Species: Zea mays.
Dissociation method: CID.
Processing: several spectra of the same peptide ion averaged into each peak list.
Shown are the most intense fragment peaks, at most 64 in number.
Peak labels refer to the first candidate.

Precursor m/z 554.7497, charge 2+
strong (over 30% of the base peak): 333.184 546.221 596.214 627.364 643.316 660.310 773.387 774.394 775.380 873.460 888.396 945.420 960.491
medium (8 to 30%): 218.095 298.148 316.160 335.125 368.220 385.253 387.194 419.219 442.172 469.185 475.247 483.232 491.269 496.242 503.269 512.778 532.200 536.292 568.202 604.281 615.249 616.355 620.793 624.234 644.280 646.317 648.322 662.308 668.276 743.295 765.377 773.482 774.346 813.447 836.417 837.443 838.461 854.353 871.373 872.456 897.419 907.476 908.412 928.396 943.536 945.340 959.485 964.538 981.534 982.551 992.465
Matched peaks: 316.16 = y2-NH3; 333.18 = y2; 335.13 = b3; 442.17 = internal MFY; 496.24 = y3; 546.22 = parent-NH3++; 596.21 = b5-NH3; 643.32 = y4; 774.35 = y5; 871.37 = y6-NH3; 888.40 = y6; 928.40 = y7-NH3; 945.34 = b7-NH3; 945.42 = y7
Potential peptides:
  YGNMFYWK, 99%
Modified residues: none
Formula: C55H69N11O12S
Matched intensity: 29%
Cleavages seen: 6 of 7
Residues whose order the peaks leave open: W7-K8